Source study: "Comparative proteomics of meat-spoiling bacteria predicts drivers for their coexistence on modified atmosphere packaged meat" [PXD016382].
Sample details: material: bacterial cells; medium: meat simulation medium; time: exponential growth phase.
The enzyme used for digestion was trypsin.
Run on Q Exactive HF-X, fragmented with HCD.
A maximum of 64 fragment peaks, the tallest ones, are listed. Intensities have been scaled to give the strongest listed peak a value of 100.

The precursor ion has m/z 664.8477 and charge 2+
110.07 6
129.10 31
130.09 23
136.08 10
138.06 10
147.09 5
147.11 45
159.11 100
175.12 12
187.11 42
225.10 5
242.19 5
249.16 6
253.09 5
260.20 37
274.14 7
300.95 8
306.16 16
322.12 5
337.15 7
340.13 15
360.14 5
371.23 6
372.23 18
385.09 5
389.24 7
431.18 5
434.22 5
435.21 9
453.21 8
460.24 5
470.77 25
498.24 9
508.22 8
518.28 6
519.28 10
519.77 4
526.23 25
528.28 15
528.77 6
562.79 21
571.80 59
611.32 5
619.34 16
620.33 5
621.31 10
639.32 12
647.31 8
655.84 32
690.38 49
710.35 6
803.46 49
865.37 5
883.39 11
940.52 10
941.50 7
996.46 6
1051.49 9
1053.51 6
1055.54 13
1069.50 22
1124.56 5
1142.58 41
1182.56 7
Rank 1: SVSN[Deamidated]HIATEEIK
P(correct): 99%
PTMs: deamidation on N4; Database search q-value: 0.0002; Residues the ladder does not order: S1-V2
Annotated peaks:
mz,ion
147.11,y1
260.20,y2
389.24,y3
518.28,y4
619.34,y5
690.38,y6
803.46,y7
940.52,y8
470.77,y8^2+
528.28,y9^2+
1142.58,y10
571.80,y10^2+
187.11,b2
274.14,b3
526.23,b5
639.32,b6
1069.50,b10
129.10,y1-H2O
130.09,y1-NH3
242.19,y2-H2O
519.28,y9-H2O^2+
519.77,y9-NH3^2+
562.79,y10-H2O^2+
508.22,b5-H2O
621.31,b6-H2O
1051.49,b10-H2O
159.11,a2
498.24,a5
655.84,precursor-H2O^2+
225.10,int(N[Deamidated]H-CO)
253.09,int(N[Deamidated]H)
340.13,int(SN[Deamidated]H)
360.14,int(TEE)
453.21,int(SN[Deamidated]HI)
110.07,imm(H)